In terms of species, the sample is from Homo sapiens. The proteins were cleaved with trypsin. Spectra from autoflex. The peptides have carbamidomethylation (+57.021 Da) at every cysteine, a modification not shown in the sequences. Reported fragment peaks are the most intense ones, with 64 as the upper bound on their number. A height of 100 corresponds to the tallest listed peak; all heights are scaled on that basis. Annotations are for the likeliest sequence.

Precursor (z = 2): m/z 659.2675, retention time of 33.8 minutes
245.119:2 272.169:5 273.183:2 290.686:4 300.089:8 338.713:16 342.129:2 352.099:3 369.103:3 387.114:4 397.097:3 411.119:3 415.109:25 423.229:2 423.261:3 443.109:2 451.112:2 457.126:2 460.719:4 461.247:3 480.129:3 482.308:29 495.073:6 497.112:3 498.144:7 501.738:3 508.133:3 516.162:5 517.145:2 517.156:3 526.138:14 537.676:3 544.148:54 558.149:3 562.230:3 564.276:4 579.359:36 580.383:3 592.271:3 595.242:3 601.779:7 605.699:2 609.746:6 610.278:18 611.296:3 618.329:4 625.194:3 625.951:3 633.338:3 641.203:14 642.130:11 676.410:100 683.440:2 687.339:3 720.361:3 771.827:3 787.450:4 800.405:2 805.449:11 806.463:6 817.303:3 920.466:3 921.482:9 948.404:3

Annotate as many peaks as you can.
272.169 y_2; 338.713 y_6++; 342.129 internal DEP; 415.109 b_4-H3PO4; 482.308 y_4; 495.073 b_4-H2O; 544.148 b_5-H3PO4; 579.359 y_5; 610.278 parent-H3PO4++; 641.203 b_6-H3PO4; 642.130 b_5; 676.410 y_6; 787.450 y_7-H2O; 805.449 y_7; 920.466 y_8; 948.404 b_9-H3PO4

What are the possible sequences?
#1 S(+79.97)DDDEPPPLPR - almost certain

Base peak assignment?
At m/z 676.410: y_6, corresponding to the last 6 residues (PPPLPR), charge 1+.

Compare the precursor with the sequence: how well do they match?
By calculation the m/z is 659.2716, which means an error of -6.2 ppm.